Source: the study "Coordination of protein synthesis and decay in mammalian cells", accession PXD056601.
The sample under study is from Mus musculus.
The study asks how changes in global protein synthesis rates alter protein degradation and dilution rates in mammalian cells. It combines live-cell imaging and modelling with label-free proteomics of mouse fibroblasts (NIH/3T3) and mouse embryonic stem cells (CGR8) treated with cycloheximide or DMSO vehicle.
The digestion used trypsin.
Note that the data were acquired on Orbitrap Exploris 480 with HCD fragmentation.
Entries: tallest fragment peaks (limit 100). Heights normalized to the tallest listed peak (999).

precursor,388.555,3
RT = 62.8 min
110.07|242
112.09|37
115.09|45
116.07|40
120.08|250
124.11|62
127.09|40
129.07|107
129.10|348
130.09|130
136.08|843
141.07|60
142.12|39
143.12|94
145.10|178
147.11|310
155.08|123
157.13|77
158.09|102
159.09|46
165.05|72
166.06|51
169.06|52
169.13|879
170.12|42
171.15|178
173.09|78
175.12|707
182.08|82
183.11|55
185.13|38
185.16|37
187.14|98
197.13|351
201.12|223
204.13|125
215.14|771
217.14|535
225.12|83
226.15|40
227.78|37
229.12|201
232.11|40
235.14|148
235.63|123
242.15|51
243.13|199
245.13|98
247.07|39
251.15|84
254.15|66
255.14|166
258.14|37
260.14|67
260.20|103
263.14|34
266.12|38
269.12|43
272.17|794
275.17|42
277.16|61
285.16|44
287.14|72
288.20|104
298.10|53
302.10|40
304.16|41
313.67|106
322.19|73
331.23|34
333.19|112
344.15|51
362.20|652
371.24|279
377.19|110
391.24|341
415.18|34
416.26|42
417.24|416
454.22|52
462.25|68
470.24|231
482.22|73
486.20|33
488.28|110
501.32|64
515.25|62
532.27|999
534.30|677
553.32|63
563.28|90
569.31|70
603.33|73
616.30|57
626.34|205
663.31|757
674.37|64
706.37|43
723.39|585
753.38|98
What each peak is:
y1	175.12
y3	333.19
y4	470.24
y4(2+)	235.63
y5	569.31
y5(2+)	285.16
y6	626.34
y6(2+)	313.67
y7	723.39
y7(2+)	362.20
b2	243.13
y1-17	158.09
b2-18	225.12
a2	215.14
imm(H)	110.07
imm(R-17)	112.09
Possible identities:
- LEVVPGVHASR, 99%
Modified residues: none
Molecular formula: C51H86N16O15
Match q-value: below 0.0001
Taxon: Mus musculus
Order not shown by the fragments: L1-E2, A9-S10